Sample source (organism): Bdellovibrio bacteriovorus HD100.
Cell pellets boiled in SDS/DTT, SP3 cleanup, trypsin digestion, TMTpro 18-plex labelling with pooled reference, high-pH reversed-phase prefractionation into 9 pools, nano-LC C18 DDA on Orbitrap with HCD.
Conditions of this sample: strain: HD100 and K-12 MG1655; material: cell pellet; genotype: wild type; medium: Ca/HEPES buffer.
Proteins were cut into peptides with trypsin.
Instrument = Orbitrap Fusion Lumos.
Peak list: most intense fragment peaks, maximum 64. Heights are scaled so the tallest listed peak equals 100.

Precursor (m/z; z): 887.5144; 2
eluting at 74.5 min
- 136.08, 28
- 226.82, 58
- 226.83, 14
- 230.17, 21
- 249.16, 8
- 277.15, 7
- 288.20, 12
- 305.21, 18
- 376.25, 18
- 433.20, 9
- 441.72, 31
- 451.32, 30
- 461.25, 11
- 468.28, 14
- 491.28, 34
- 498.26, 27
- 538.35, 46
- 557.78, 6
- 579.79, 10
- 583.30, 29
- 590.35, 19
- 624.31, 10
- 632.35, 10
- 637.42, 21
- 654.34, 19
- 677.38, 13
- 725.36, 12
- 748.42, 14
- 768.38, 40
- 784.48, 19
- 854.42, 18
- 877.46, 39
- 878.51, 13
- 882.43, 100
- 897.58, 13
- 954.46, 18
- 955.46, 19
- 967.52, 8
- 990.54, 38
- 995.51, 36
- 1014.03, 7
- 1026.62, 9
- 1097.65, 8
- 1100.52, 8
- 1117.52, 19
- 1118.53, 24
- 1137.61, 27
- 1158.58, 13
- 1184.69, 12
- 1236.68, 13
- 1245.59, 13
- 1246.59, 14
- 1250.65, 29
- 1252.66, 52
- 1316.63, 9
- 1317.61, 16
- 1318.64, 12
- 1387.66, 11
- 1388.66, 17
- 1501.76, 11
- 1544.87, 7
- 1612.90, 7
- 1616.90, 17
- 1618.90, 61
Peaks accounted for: 451.32 [y1 +K(tmtpro)]; 538.35 [y2 +S]; 637.42 [y3 +V]; 784.48 [y4 +F]; 897.58 [y5 +L]; 1026.62 [y6 +E]; 1097.65 [y7 +A]; 1184.69 [y8 +S]; 376.25 [b1 +(tmtpro)-A]; 491.28 [b2 +D]; 590.35 [b3 +V]; 677.38 [b4 +S]; 748.42 [b5 +A]; 877.46 [b6 +E]; 990.54 [b7 +L]; 1137.61 [b8 +F]; 1236.68 [b9 +V]; 878.51 [prec-H2O 2+]; 305.21 [whole tag]
Best hit: (tmtpro)-ADVSAELFVSK(tmtpro)
Estimated probability: 99%
Calculated mass: 1773.0169 Da
Share of listed intensity explained: 30%
Backbone bonds with an ion: 10 of 10
Species: Bdellovibrio bacteriovorus
Observed mass: 1773.014 Da
Another precursor seems to contribute: (tmtpro)-YDANNIYLAAQYTQTYNATR [z=3] - 461.25 [y4]; 583.30 [b2]; 624.31 [y5]; 654.34 [b3]; 725.36 [y6]; 768.38 [b4]; 882.43 [b5]; 954.46 [y8]; 995.51 [b6]; 1117.52 [y9]; 1158.58 [b7]; 1245.59 [y10]; 1316.63 [y11]; 1387.66 [y12]